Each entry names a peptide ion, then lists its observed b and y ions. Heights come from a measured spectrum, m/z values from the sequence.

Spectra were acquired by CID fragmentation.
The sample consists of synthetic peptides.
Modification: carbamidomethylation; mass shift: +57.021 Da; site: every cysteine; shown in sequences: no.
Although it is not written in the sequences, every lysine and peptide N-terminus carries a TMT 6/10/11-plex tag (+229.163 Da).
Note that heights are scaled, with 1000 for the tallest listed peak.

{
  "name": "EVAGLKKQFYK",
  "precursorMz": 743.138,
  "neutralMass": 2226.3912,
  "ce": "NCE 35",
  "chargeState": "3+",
  "productMz": [270.173, 343.707, 359.213, 376.276, 458.281, 529.318, 539.339, 586.340, 686.407, 699.424, 707.473, 764.995, 771.503, 814.466, 821.537, 845.037, 850.047, 885.566, 926.569, 935.100, 1056.682, 1171.724, 1413.940, 1541.998, 1689.067],
  "relInt": [10, 50, 390, 530, 260, 330, 270, 440, 500, 250, 390, 170, 600, 280, 120, 360, 490, 880, 170, 1000, 130, 120, 10, 30, 10],
  "annotation": ["y_2^2", "y_3^2", "b_1", "y_1", "b_2", "b_3", "y_2", "b_4", "y_3", "b_5", "b_7^2", "y_6^2", "b_8^2", "y_4", "y_7^2", "b_9^2", "y_8^2", "y_9^2", "b_10^2", "y_10^2", "b_6", "y_5", "b_7", "b_8", "b_9"]
}

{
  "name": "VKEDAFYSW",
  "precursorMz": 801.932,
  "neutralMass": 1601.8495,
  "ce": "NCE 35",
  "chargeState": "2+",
  "productMz": [292.129, 329.239, 455.193, 465.787, 501.305, 574.839, 602.261, 637.816, 656.371, 673.298, 686.497, 699.887, 788.325, 815.539, 917.368, 930.566, 1001.603, 1148.672, 1274.625, 1311.735, 1398.767],
  "relInt": [30, 30, 20, 940, 180, 500, 20, 20, 780, 40, 230, 1000, 200, 20, 20, 130, 90, 80, 30, 40, 10],
  "annotation": ["y_2", "b_1", "y_3", "b_4^2", "b_5^2", "b_6^2", "y_4", "y_8^2", "b_7^2", "y_5", "b_2", "b_8^2", "y_6", "b_3", "y_7", "b_4", "b_5", "b_6", "y_8", "b_7", "b_8"]
}

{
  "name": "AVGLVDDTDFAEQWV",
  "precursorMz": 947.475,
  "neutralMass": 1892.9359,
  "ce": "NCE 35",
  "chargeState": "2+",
  "productMz": [304.166, 400.276, 432.224, 561.267, 570.381, 632.304, 669.450, 779.372, 784.477, 894.399, 899.504, 1000.551, 1115.578, 1225.501, 1262.647, 1324.569, 1333.684, 1462.726, 1494.675, 1590.785],
  "relInt": [222, 222, 111, 111, 333, 666, 889, 222, 333, 111, 444, 333, 666, 222, 889, 111, 778, 555, 111, 1000],
  "annotation": ["y_2", "b_2", "y_3", "y_4", "b_4", "y_5", "b_5", "y_6", "b_6", "y_7", "b_7", "b_8", "b_9", "y_10", "b_10", "y_11", "b_11", "b_12", "y_13", "b_13"]
}

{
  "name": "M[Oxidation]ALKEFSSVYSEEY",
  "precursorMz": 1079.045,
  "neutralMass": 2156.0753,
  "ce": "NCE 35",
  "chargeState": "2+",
  "productMz": [684.883, 734.418, 815.949, 859.465, 923.987, 988.508, 1047.627],
  "relInt": [30, 50, 70, 30, 50, 140, 1000],
  "annotation": ["b_8^2", "b_9^2", "b_10^2", "b_11^2", "b_12^2", "b_13^2", "b_5"]
}

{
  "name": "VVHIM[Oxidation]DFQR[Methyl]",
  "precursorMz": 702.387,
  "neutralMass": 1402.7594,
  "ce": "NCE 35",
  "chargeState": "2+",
  "productMz": [317.193, 329.239, 413.246, 428.307, 464.262, 470.760, 488.737, 538.271, 544.294, 565.366, 579.289, 608.323, 678.450, 726.324, 825.485, 839.408, 940.512, 976.467, 1075.535, 1087.581, 1215.639],
  "relInt": [10, 320, 10, 340, 1000, 50, 10, 100, 60, 220, 70, 200, 240, 90, 40, 100, 620, 230, 300, 30, 70],
  "annotation": ["y_2", "b_1", "b_5^2", "b_2", "y_3", "b_6^2", "y_7^2", "y_8^2", "b_7^2", "b_3", "y_4", "b_8^2", "b_4", "y_5", "b_5", "y_6", "b_6", "y_7", "y_8", "b_7", "b_8"]
}

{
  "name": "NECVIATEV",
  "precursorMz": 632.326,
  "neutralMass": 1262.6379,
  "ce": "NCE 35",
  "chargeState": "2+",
  "productMz": [247.129, 348.177, 419.214, 532.298, 732.355, 845.439, 916.476, 1017.524],
  "relInt": [200, 267, 267, 267, 533, 1000, 800, 733],
  "annotation": ["y_2", "y_3", "y_4", "y_5", "b_4", "b_5", "b_6", "b_7"]
}

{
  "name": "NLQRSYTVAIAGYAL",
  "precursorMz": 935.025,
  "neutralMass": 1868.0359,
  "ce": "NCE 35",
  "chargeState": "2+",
  "productMz": [457.297, 494.261, 546.804, 585.356, 596.338, 631.856, 678.382, 688.398, 706.880, 723.917, 741.457, 752.428, 763.422, 777.451, 828.489, 833.959, 869.478, 878.498, 991.552, 1092.600, 1191.668, 1262.705, 1284.695, 1375.790, 1446.827, 1503.848],
  "relInt": [10, 10, 30, 30, 70, 330, 20, 260, 10, 330, 30, 620, 20, 250, 30, 600, 1000, 150, 30, 10, 70, 50, 10, 80, 20, 20],
  "annotation": ["b_2", "y_5", "b_7^2", "b_3", "b_8^2", "b_9^2", "y_7", "b_10^2", "y_13^2", "b_11^2", "b_4", "b_12^2", "y_14^2", "y_8", "b_5", "b_13^2", "b_14^2", "y_9", "b_6", "b_7", "b_8", "b_9", "y_12", "b_10", "b_11", "b_12"]
}